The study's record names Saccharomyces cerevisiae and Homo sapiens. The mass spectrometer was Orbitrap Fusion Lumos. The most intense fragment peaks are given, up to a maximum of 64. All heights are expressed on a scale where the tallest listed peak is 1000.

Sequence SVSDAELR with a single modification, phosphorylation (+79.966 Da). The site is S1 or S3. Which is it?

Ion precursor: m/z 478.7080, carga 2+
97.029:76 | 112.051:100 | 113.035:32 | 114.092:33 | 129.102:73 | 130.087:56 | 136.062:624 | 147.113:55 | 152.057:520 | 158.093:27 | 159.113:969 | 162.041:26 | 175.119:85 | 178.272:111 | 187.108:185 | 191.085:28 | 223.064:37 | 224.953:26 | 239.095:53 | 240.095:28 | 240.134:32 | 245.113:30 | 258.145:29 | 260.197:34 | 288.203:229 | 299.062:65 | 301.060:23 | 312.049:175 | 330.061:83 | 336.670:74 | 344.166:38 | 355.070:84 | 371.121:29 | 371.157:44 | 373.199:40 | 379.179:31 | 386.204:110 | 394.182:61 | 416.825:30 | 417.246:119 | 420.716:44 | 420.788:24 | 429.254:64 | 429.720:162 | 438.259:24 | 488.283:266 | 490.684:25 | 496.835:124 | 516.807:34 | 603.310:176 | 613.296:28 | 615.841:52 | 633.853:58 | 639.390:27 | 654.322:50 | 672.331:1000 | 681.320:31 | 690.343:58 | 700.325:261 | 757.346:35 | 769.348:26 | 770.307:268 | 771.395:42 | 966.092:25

A modification at S3 accounts for b2 at 187.108 and y6 at 770.307, whereas one at S1 does not. Site = S3; peptide = SVS(ph)DAELR.

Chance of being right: 99%
Peak assignments:
175.119	y1
288.203	y2
417.246	y3
488.283	y4
603.310	y5
770.307	y6
187.108	b2
158.093	y1-NH3
672.331	y6-H3PO4
336.670	y6-H3PO4 2+
771.395	y7-H3PO4
386.204	y7-H3PO4 2+
371.157	b4-H3PO4
159.113	a2
429.720	parent-H3PO4 2+